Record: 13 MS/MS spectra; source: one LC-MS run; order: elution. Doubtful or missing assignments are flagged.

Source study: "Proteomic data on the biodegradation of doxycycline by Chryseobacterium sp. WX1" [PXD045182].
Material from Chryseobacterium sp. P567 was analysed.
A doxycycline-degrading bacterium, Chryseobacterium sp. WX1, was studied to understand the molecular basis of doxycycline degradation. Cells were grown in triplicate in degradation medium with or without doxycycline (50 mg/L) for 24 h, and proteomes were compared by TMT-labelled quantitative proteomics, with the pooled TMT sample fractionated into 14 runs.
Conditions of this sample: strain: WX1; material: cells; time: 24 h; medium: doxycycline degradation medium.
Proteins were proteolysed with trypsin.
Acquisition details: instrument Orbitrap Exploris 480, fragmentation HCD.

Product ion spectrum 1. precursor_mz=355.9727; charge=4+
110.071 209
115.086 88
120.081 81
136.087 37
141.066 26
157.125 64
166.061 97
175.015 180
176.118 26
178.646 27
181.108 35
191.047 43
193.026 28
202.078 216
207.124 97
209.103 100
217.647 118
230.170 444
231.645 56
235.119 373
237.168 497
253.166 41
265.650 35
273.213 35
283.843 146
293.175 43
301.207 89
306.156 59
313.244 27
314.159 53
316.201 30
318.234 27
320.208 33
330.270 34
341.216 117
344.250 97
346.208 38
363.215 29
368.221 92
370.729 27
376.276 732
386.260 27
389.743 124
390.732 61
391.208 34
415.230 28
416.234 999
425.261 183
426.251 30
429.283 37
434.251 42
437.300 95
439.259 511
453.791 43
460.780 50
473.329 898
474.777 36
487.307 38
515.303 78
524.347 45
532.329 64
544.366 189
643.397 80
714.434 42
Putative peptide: ADVK(+229.16)PHAPK(+229.16) (almost certain, 98%)
Intensity explained: 55%
Order not fixed by the main ion series: A1-K4
Marked peaks: 376.276 -> y1+, 473.329 -> y2+, 237.168 -> y2++, 544.366 -> y3+, 341.216 -> y4++, 389.743 -> y5++, 643.397 -> b4+, 370.729 -> b5++, 439.259 -> b6++, 293.175 -> b6+++, 474.777 -> b7++, 181.108 -> int HA-CO, 207.124 -> int PH-CO, 209.103 -> int HA, 235.119 -> int PH, 306.156 -> int PHA, 110.071 -> immonium H, 230.170 -> cleaved tag

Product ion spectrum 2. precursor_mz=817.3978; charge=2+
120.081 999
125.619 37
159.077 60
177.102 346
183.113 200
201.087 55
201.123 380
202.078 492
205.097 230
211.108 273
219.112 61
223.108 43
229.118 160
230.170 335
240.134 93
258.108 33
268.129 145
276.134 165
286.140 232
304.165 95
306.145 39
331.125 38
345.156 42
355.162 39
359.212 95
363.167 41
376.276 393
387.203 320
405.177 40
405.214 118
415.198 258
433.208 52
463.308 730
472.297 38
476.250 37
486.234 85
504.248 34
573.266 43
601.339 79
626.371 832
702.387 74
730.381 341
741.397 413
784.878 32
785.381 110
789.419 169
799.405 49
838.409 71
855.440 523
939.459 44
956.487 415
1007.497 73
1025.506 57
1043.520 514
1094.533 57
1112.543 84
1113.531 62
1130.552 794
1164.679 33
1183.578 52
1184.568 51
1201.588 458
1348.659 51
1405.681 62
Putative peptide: EVGFASSTNDYSK(+229.16) (almost certain, 99%)
Intensity explained: 79%
From protein: S9 family peptidase (EU348_11230, A0A411DMX8)
Order not fixed by the main ion series: E1-V2
Marked peaks: 376.276 -> y1+, 463.308 -> y2+, 626.371 -> y3+, 741.397 -> y4+, 855.440 -> y5+, 956.487 -> y6+, 1043.520 -> y7+, 1130.552 -> y8+, 1201.588 -> y9+, 1348.659 -> y10+, 1405.681 -> y11+, 229.118 -> b2+, 286.140 -> b3+, 433.208 -> b4+, 504.248 -> b5+, 838.409 -> y5-NH3+, 939.459 -> y6-NH3+, 1025.506 -> y7-H2O+, 1112.543 -> y8-H2O+, 1113.531 -> y8-NH3+, 1183.578 -> y9-H2O+, 1184.568 -> y9-NH3+, 211.108 -> b2-H2O+, 268.129 -> b3-H2O+, 415.198 -> b4-H2O+, 486.234 -> b5-H2O+, 573.266 -> b6-H2O+, 201.123 -> a2+, 405.214 -> a4+, 476.250 -> a5+, 159.077 -> int AS, 177.102 -> int GF-CO, 205.097 -> int GF, 219.112 -> int FA, 276.134 -> int GFA, 304.165 -> int VGF, 306.145 -> int FAS, 331.125 -> int TND, 363.167 -> int GFAS, 120.081 -> immonium F, 230.170 -> cleaved tag

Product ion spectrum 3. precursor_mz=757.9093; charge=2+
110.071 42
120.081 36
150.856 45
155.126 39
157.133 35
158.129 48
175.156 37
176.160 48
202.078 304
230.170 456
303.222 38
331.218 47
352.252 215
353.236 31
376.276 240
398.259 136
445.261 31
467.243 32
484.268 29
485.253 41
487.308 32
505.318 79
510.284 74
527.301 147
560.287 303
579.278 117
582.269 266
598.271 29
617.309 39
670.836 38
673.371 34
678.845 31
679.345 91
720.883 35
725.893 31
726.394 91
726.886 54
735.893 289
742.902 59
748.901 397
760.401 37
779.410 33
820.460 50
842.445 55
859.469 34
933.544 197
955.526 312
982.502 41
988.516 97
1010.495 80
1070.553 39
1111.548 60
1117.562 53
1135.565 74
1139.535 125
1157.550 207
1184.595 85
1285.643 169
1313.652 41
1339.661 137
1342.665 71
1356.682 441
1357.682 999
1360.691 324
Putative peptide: (+229.16)-TNDISVEEK(+229.16), carrying a sodium ion in place of a proton (+21.982 Da) at an undetermined site (highly likely, 90%)
Marked peaks: 376.276 -> y1+, 527.301 -> y2+, 842.445 -> y5+, 955.526 -> y6+, 1070.553 -> y7+, 1184.595 -> y8+, 331.218 -> b1+, 445.261 -> b2+, 560.287 -> b3+, 673.371 -> b4+, 760.401 -> b5+, 859.469 -> b6+, 988.516 -> b7+, 1139.535 -> b8+, 303.222 -> a1+, 1111.548 -> a8+, 748.901 -> precursor-H2O++, 230.170 -> cleaved tag

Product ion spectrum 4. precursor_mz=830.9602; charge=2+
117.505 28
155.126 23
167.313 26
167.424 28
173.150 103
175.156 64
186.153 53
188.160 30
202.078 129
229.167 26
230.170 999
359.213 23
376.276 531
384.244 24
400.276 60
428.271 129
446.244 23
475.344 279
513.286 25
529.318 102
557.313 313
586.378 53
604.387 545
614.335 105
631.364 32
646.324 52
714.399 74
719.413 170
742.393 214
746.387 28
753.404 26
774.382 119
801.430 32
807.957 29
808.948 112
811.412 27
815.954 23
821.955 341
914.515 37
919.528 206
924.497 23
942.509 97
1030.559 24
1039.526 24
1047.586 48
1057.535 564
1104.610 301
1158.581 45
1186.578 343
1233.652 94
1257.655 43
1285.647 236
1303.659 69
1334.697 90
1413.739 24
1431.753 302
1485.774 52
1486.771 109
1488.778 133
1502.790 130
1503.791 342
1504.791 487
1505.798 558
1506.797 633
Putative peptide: (+229.16)-PTEGQSLDEVK(+229.16) (almost certain, 99%)
Intensity explained: 61%
From protein: Insulinase family protein (EU348_21315, A0A411DTD9)
Order not fixed by the main ion series: S6-L7
Marked peaks: 376.276 -> y1+, 475.344 -> y2+, 604.387 -> y3+, 719.413 -> y4+, 919.528 -> y6+, 1047.586 -> y7+, 1104.610 -> y8+, 1233.652 -> y9+, 1334.697 -> y10+, 428.271 -> b2+, 557.313 -> b3+, 614.335 -> b4+, 742.393 -> b5+, 942.509 -> b7+, 1057.535 -> b8+, 1186.578 -> b9+, 1285.647 -> b10+, 586.378 -> y3-H2O+, 1030.559 -> y7-NH3+, 811.412 -> b6-H2O+, 924.497 -> b7-H2O+, 1039.526 -> b8-H2O+, 400.276 -> a2+, 529.318 -> a3+, 714.399 -> a5+, 914.515 -> a7+, 1158.581 -> a9+, 1257.655 -> a10+, 821.955 -> precursor-H2O++, 230.170 -> cleaved tag

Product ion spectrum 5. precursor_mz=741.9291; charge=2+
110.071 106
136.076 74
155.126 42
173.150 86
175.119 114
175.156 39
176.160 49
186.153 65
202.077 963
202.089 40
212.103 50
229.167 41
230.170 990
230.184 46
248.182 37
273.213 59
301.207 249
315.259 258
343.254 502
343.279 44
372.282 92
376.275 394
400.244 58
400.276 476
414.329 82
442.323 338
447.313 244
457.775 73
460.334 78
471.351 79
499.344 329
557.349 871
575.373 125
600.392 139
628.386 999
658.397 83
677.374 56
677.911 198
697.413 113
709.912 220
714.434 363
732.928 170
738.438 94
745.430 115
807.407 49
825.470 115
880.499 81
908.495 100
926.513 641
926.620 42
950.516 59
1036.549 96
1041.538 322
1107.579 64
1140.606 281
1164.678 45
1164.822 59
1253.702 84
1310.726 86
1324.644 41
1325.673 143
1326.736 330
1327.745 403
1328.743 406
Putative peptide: (+229.16)-LVN(+0.98)TSYQAK(+229.16) (almost certain, 99%)
Intensity explained: 46%
From protein: TonB-dependent siderophore receptor (EU348_10515, A0A411DMP3)
Order not fixed by the main ion series: none
Marked peaks: 376.275 -> y1+, 447.313 -> y2+, 575.373 -> y3+, 738.438 -> y4+, 825.470 -> y5+, 926.513 -> y6+, 1041.538 -> y7+, 1140.606 -> y8+, 343.254 -> b1+, 442.323 -> b2+, 557.349 -> b3+, 658.397 -> b4+, 745.430 -> b5+, 908.495 -> b6+, 1036.549 -> b7+, 1107.579 -> b8+, 315.259 -> a1+, 414.329 -> a2+, 880.499 -> a6+, 732.928 -> precursor-H2O++, 136.076 -> immonium Y, 230.170 -> cleaved tag

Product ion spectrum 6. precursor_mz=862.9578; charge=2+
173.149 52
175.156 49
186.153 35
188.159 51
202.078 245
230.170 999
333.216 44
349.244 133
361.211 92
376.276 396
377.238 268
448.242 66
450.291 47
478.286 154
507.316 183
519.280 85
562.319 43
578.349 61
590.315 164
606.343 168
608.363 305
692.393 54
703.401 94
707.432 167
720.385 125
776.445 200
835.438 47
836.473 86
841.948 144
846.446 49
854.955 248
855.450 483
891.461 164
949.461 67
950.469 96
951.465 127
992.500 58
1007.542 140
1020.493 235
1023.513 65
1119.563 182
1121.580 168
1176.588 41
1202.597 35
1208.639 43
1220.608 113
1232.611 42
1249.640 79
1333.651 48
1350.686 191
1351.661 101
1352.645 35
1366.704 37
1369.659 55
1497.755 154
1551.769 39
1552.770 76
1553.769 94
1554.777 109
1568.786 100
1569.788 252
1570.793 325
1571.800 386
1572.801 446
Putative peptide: (+229.16)-MSAAIMN(+0.98)GNTQK(+229.16) (highly likely, 90%)
Intensity explained: 26%
From protein: Isoaspartyl peptidase (EU348_15950, A0A411DQJ3)
Order not fixed by the main ion series: G8-Q11
Marked peaks: 376.276 -> y1+, 776.445 -> y5+, 891.461 -> y6+, 361.211 -> b1+, 448.242 -> b2+, 519.280 -> b3+, 590.315 -> b4+, 703.401 -> b5+, 949.461 -> b7+, 333.216 -> a1+, 562.319 -> a4+, 230.170 -> cleaved tag

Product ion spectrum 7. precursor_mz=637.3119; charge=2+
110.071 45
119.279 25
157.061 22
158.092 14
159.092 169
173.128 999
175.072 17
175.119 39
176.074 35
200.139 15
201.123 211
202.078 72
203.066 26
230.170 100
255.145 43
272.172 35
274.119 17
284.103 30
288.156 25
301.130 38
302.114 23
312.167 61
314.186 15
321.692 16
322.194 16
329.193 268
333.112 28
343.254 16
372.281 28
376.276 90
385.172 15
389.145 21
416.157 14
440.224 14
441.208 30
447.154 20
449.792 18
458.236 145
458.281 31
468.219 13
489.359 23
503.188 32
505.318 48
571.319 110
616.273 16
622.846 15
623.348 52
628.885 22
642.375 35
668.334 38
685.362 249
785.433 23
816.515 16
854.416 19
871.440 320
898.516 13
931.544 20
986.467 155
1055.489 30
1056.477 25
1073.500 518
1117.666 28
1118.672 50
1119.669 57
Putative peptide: SLSDWNIEGPR (almost certain, 99%)
Intensity explained: 78%
From protein: 2Fe-2S iron-sulfur cluster binding domain-containing protein (EU348_14180, A0A411DPI6)
Order not fixed by the main ion series: S1-L2
Marked peaks: 175.119 -> y1+, 272.172 -> y2+, 329.193 -> y3+, 458.236 -> y4+, 571.319 -> y5+, 685.362 -> y6+, 871.440 -> y7+, 986.467 -> y8+, 1073.500 -> y9+, 201.123 -> b2+, 288.156 -> b3+, 158.092 -> y1-NH3+, 255.145 -> y2-NH3+, 312.167 -> y3-NH3+, 440.224 -> y4-H2O+, 441.208 -> y4-NH3+, 668.334 -> y6-NH3+, 854.416 -> y7-NH3+, 1055.489 -> y9-H2O+, 1056.477 -> y9-NH3+, 385.172 -> b4-H2O+, 173.128 -> a2+, 175.072 -> int SD-CO, 203.066 -> int SD, 274.119 -> int DW-CO, 301.130 -> int WN, 302.114 -> int DW, 389.145 -> int SDW, 416.157 -> int DWN, 503.188 -> int SDWN, 159.092 -> immonium W

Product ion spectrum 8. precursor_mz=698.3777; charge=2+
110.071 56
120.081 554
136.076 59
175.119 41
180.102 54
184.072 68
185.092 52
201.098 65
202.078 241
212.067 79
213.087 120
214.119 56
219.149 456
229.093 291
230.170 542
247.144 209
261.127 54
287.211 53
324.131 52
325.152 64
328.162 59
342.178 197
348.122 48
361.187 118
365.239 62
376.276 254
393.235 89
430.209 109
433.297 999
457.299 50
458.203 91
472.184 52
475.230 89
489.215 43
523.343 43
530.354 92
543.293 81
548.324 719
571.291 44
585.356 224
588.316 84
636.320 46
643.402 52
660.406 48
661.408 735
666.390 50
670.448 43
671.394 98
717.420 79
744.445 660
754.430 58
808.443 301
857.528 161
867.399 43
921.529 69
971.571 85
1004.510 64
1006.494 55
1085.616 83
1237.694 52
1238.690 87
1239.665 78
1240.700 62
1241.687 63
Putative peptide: FVNNLM(+15.99)LDGK(+229.16) (almost certain, 99%)
Intensity explained: 72%
Order not fixed by the main ion series: F1-V2
Marked peaks: 376.276 -> y1+, 433.297 -> y2+, 548.324 -> y3+, 661.408 -> y4+, 808.443 -> y5+, 921.529 -> y6+, 247.144 -> b2+, 361.187 -> b3+, 475.230 -> b4+, 588.316 -> b5+, 643.402 -> y4-H2O+, 744.445 -> y5-CH4SO+, 857.528 -> y6-CH4SO+, 971.571 -> y7-CH4SO+, 1085.616 -> y8-CH4SO+, 458.203 -> b4-NH3+, 571.291 -> b5-NH3+, 219.149 -> a2+, 201.098 -> int NN-CO, 214.119 -> int VN, 229.093 -> int NN, 261.127 -> int LM(+15.99), 328.162 -> int VNN, 342.178 -> int NNL, 489.215 -> int NNLM(+15.99), 120.081 -> immonium F, 230.170 -> cleaved tag

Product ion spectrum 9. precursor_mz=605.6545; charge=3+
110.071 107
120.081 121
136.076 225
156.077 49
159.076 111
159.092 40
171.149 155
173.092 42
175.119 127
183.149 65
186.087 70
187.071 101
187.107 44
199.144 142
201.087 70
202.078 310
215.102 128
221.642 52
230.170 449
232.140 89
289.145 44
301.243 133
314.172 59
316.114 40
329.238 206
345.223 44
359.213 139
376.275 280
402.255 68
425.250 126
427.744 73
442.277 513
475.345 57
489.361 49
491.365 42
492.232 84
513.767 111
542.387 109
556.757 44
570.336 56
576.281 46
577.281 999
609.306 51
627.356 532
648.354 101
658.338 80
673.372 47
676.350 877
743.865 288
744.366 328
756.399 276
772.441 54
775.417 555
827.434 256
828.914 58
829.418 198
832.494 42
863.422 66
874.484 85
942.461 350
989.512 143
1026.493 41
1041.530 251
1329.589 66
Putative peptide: (+229.16)-VPYAEGDEVEVK(+229.16) and a sodium ion in place of a proton (+21.982 Da), position not fixed by the fragments (less likely, 35%)
Marked peaks: 376.275 -> y1+, 475.345 -> y2+, 832.494 -> y5+, 513.767 -> y7++, 743.865 -> y11++, 329.238 -> b1+, 301.243 -> a1+, 136.076 -> immonium Y, 230.170 -> cleaved tag, 744.366 -> y11++ isotope

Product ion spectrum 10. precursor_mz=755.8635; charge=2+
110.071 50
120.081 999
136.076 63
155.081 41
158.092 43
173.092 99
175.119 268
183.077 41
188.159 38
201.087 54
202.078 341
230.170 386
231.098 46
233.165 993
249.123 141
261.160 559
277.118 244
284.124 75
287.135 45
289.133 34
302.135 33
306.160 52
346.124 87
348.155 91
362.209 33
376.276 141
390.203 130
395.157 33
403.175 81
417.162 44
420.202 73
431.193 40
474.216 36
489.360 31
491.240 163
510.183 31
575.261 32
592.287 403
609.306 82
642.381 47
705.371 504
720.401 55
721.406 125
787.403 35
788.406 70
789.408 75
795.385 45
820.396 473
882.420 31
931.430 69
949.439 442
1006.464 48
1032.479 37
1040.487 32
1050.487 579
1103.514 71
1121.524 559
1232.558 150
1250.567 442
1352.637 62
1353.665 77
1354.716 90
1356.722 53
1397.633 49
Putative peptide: LFEATEDITANMR (almost certain, 99%)
Intensity explained: 80%
Order not fixed by the main ion series: none
Marked peaks: 175.119 -> y1+, 306.160 -> y2+, 420.202 -> y3+, 491.240 -> y4+, 592.287 -> y5+, 705.371 -> y6+, 820.396 -> y7+, 949.439 -> y8+, 1050.487 -> y9+, 1121.524 -> y10+, 1250.567 -> y11+, 1397.633 -> y12+, 261.160 -> b2+, 390.203 -> b3+, 158.092 -> y1-NH3+, 289.133 -> y2-NH3+, 403.175 -> y3-NH3+, 474.216 -> y4-NH3+, 575.261 -> y5-NH3+, 931.430 -> y8-H2O+, 1032.479 -> y9-H2O+, 1103.514 -> y10-H2O+, 1232.558 -> y11-H2O+, 233.165 -> a2+, 362.209 -> a3+, 155.081 -> int AT-H2O, 173.092 -> int AT, 183.077 -> int EA-H2O, 201.087 -> int EA, 231.098 -> int TE, 249.123 -> int FE-CO, 277.118 -> int FE, 284.124 -> int EAT-H2O, 287.135 -> int TAN, 302.135 -> int EAT, 346.124 -> int TED, 348.155 -> int FEA, 417.162 -> int ATED, 120.081 -> immonium F

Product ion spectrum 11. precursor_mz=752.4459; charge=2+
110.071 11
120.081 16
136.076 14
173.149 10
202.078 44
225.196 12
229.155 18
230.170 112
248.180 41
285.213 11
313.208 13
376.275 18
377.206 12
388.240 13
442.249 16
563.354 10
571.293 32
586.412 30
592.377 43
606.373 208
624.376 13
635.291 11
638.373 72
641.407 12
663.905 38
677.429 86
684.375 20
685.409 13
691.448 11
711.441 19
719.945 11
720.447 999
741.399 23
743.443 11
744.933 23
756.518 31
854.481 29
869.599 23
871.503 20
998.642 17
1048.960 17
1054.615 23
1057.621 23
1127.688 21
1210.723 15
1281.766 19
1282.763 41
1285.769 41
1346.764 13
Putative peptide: (+229.16)-M(+15.99)EELGLK(+229.16)PL (highly likely, 85%)
Intensity explained: 62%
Cleavage: one end was not made by the enzyme
Order not fixed by the main ion series: G5-L6, P8-L9
Marked peaks: 229.155 -> y2+, 586.412 -> y3+, 756.518 -> y5+, 869.599 -> y6+, 998.642 -> y7+, 1127.688 -> y8+, 377.206 -> b1+, 635.291 -> b3+, 638.373 -> b7++, 442.249 -> b2-CH4SO+, 571.293 -> b3-CH4SO+, 684.375 -> b4-CH4SO+, 741.399 -> b5-CH4SO+, 854.481 -> b6-CH4SO+, 720.447 -> precursor-CH4SO++, 743.443 -> precursor-H2O++, 230.170 -> cleaved tag

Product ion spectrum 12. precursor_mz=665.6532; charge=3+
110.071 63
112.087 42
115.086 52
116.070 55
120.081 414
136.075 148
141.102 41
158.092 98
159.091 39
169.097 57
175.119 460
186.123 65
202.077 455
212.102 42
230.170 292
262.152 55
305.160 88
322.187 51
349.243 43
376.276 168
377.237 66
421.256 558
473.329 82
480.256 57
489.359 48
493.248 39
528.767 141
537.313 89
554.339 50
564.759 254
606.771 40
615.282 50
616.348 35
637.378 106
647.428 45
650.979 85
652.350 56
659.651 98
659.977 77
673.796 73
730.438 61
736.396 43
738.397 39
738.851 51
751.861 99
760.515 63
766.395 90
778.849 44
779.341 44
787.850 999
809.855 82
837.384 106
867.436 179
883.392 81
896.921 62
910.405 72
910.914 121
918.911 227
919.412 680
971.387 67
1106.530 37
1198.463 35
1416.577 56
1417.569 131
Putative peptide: (+229.16)-FSTSNPQDMSLDVFR plus a sodium ion in place of a proton (+21.982 Da), site not determined (highly likely, 90%)
Marked peaks: 175.119 -> y1+, 322.187 -> y2+, 421.256 -> y3+, 736.396 -> y6+, 867.436 -> y7+, 615.282 -> y10++, 809.855 -> y14++, 377.237 -> b1+, 652.350 -> b4+, 766.395 -> b5+, 158.092 -> y1-NH3+, 305.160 -> y2-NH3+, 606.771 -> y10-NH3++, 349.243 -> a1+, 738.397 -> a5+, 659.651 -> precursor-H2O+++, 659.977 -> precursor-NH3+++, 112.087 -> immonium R-NH3, 120.081 -> immonium F, 230.170 -> cleaved tag

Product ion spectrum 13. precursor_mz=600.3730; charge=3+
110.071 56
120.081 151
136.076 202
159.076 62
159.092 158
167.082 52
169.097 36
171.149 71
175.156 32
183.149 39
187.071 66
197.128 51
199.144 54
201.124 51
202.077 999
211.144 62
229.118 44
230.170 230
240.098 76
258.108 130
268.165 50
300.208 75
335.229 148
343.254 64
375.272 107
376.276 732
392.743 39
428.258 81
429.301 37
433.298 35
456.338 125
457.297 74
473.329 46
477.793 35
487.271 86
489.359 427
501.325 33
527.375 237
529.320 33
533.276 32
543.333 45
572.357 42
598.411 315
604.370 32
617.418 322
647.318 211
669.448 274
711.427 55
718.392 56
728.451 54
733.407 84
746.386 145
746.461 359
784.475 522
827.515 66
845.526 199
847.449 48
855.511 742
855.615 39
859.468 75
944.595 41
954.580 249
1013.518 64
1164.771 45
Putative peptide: (+229.16)-LIAAAN(+0.98)AVVEQLK(+229.16) (almost certain, 99%)
Intensity explained: 60%
From protein: Large ribosomal subunit protein bL9 (rplI, A0A411DL22)
Order not fixed by the main ion series: none
Marked peaks: 376.276 -> y1+, 489.359 -> y2+, 617.418 -> y3+, 746.461 -> y4+, 845.526 -> y5+, 944.595 -> y6+, 343.254 -> b1+, 456.338 -> b2+, 527.375 -> b3+, 598.411 -> b4+, 669.448 -> b5+, 784.475 -> b6+, 855.511 -> b7+, 954.580 -> b8+, 728.451 -> y4-H2O+, 827.515 -> y5-H2O+, 159.076 -> int AN(+0.98)-CO, 171.149 -> int VV-CO, 187.071 -> int AN(+0.98), 199.144 -> int VV, 201.124 -> int VE-CO, 229.118 -> int VE, 240.098 -> int EQ-H2O, 258.108 -> int EQ, 230.170 -> cleaved tag